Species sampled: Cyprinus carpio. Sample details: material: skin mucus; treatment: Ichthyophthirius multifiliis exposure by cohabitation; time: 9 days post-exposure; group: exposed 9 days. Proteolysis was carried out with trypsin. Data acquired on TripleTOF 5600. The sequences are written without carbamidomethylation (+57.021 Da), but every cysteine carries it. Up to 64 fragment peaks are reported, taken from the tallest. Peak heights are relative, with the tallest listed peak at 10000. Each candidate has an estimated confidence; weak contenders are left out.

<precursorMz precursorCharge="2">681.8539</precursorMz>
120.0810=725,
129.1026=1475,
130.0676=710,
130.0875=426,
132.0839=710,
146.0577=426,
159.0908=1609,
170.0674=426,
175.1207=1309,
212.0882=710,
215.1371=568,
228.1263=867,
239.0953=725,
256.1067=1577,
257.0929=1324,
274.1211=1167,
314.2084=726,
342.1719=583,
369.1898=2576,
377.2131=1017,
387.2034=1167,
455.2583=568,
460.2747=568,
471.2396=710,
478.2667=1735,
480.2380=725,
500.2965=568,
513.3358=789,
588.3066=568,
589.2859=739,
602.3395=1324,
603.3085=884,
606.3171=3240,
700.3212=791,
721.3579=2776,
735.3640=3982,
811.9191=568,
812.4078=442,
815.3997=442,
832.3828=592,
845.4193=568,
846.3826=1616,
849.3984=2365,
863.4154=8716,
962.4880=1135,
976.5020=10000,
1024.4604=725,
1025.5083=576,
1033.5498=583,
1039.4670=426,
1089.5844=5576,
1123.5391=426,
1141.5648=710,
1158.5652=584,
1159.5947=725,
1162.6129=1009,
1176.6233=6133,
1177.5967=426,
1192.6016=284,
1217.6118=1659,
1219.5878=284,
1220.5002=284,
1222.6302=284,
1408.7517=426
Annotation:
  175.1207 y1 +R
  377.2131 y3 +TT
  478.2667 y4 +T
  606.3171 y5 +Q
  735.3640 y6 +E
  863.4154 y7 +Q
  976.5020 y8 +L
  1089.5844 y9 +L
  1176.6233 y10 +S
  274.1211 b2 +WS
  387.2034 b3 +L
  500.2965 b4 +L
  588.3066 y5-18
  589.2859 y5-17
  845.4193 y7-18
  846.3826 y7-17
  480.2380 y8-17^2
  1159.5947 y10-17
  256.1067 b2-18
  369.1898 b3-18
  314.2084 internal-SLL
  159.0908 imm(W)
Call: WSLLQEQTTTR (confidence 99%)
Modifications: none
Monoisotopic mass: 1361.6939 Da
Precursor error: -0.5 ppm
Matched intensity: 63%